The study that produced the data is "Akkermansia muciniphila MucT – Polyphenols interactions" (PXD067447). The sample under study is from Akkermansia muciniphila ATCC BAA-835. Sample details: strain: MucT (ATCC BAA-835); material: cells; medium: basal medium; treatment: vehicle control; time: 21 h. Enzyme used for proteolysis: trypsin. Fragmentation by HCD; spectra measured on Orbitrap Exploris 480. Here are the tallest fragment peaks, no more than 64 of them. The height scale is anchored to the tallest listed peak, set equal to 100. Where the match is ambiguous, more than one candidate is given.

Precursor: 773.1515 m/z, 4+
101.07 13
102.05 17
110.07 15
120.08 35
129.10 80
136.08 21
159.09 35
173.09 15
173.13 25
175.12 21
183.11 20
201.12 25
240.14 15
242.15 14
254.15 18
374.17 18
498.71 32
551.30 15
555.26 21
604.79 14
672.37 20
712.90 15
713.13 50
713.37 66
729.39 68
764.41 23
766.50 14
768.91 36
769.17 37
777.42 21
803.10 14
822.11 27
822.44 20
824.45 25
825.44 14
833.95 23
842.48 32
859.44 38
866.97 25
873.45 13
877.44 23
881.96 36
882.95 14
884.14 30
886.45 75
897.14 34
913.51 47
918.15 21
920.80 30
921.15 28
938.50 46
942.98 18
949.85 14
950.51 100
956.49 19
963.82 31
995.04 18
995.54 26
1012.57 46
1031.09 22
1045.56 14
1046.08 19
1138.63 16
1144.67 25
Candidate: LSAWAERWTGQAPFEFSIVAIGPNGEKK - 0.90
Mods: none
Elemental formula: C143H213N37O40
Error: -0.1 ppm
Explained intensity: 36%
Cleavages seen: 9 of 27
Observed mass: 3088.577 Da
Order not fixed by the main ion series: L1-S2, A3-W8, G10-A12, P13-I18, P23-K28
Labelled peaks: 672.37 y6 | 729.39 y7 | 842.48 y8 | 913.51 y9 | 1012.57 y10 | 866.97 y16^2+ | 995.04 y19^2+ | 1045.56 y20^2+ | 963.82 y26^3+ | 201.12 b2 | 129.10 y1-H2O | 825.44 y8-NH3 | 183.11 b2-H2O | 254.15 b3-H2O | 173.13 a2 | 242.15 int AIG | 374.17 int PFE | 101.07 immonium Q | 102.05 immonium E | 120.08 immonium F | 159.09 immonium W | 995.54 y19^2+ isotope